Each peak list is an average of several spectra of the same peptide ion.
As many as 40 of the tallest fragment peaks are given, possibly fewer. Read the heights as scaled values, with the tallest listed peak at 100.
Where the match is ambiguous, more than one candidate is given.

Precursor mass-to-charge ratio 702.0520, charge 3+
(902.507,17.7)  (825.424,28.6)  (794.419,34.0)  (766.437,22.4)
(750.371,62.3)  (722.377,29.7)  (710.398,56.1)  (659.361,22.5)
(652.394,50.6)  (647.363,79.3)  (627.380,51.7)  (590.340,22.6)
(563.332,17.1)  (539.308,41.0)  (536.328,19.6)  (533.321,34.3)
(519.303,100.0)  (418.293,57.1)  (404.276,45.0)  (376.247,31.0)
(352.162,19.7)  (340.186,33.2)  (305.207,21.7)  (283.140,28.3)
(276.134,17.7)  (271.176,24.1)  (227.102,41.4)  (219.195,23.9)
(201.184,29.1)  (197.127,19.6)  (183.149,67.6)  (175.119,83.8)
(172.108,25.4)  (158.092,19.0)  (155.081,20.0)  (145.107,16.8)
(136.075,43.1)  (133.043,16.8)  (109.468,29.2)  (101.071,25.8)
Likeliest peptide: [iTRAQ8plex]-LN[Deamidated]GC[Carbamidomethyl]PIELFQPEILR (very strong, 99%)
Mods: an iTRAQ 8-plex tag on the N-terminus, deamidation on N2 and carbamidomethylation on C4
Theoretical neutral mass: 2103.1341 Da
Marked peaks: imm Q = 101.071, imm C(cam) = 133.043, y1-NH3 = 158.092, y1 = 175.119, y2-NH3 = 271.176, tag ion = 305.207, PIE internal = 340.186, b1 = 418.293, b2 = 533.321, b3 = 590.340, y5 = 627.380, a4 = 722.377, b4 = 750.371, y7 = 902.507

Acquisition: Source species: Arabidopsis thaliana. These are HCD spectra.